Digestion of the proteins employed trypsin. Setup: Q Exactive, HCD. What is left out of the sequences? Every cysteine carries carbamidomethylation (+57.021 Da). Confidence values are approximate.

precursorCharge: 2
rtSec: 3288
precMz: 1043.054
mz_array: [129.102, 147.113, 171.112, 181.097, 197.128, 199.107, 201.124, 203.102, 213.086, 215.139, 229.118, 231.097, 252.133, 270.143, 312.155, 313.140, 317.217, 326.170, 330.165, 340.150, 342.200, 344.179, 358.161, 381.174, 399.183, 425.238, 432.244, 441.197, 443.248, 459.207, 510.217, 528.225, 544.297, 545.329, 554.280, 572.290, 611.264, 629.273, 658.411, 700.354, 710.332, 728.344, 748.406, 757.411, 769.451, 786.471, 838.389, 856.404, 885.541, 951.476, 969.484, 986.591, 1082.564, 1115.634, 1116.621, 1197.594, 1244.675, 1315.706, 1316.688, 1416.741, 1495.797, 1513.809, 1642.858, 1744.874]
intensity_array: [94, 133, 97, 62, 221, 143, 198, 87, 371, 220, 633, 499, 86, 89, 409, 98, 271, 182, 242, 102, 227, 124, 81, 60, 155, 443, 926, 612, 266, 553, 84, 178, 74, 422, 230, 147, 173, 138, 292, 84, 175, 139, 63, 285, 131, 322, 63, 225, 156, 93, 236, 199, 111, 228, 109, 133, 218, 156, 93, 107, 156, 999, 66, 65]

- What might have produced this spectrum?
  {"IDITEPTAEETVQIIN[+0.9840]GLK": "99%"}

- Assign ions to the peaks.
  129.102 y1-18, 147.113 y1, 171.112 internal GL, 181.097 internal PT-18, 197.128 internal IT-18, 199.107 internal PT, 201.124 a2, 203.102 internal TE-28, 213.086 internal TE-18, 215.139 internal IT, 229.118 b2, 231.097 internal TE, 252.133 internal PTA-18, 270.143 internal PTA, 312.155 internal DIT-18, 317.217 y3, 326.170 internal ITE-18, 330.165 internal DIT, 342.200 b3, 344.179 internal ITE, 425.238 b4-18, 432.244 y4, 443.248 b4, 459.207 internal DITE, 544.297 a5, 545.329 y5, 554.280 b5-18, 572.290 b5, 629.273 internal PTAEET, 658.411 y6, 748.406 y14-18^2, 757.411 y14^2, 769.451 y7-17, 786.471 y7, 885.541 y8, 986.591 y9, 1115.634 y10, 1244.675 y11, 1315.706 y12, 1416.741 y13, 1495.797 y14-18, 1513.809 y14, 1642.858 y15

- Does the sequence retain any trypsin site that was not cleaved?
  No.